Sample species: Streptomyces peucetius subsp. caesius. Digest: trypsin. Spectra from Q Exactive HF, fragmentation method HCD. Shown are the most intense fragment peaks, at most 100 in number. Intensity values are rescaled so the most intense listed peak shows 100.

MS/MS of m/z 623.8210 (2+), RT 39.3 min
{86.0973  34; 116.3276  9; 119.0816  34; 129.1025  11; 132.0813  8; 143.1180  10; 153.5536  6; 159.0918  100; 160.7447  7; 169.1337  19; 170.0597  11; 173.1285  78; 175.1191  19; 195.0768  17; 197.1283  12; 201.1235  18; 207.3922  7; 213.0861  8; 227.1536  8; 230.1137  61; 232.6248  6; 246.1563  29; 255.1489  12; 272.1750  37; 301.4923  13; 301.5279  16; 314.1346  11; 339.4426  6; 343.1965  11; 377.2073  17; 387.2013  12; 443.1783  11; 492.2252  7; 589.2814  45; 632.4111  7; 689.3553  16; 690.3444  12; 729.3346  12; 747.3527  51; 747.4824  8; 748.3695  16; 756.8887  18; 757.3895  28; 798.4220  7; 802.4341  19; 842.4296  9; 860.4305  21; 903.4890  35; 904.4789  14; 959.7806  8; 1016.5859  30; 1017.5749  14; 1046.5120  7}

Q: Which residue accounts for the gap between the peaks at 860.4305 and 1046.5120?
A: The separation is 186.0815, consistent with tryptophan (W) at residue mass 186.0793.

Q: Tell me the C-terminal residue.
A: Residue: lysine (K).

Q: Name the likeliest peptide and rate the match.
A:
1) TVWLGTPDTEK (confidence 99%)

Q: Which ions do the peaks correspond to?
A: 86.0973 = immonium L/I, 129.1025 = y1-H2O+, 159.0918 = immonium W, 173.1285 = a2+, 201.1235 = b2+, 314.1346 = int TPD, 377.2073 = y3+, 387.2013 = b3+, 443.1783 = int PDTE, 492.2252 = y4+, 589.2814 = y5+, 729.3346 = y7-H2O+, 747.3527 = y7+, 842.4296 = y8-H2O+, 860.4305 = y8+, 1046.5120 = y9+
Probable co-eluting peptide: TQLTLSQIDAR (2+, m/z 623.35): 175.1191 = y1+, 230.1137 = b2+, 246.1563 = y2+, 343.1965 = b3+, 689.3553 = y6+, 802.4341 = y7+, 903.4890 = y8+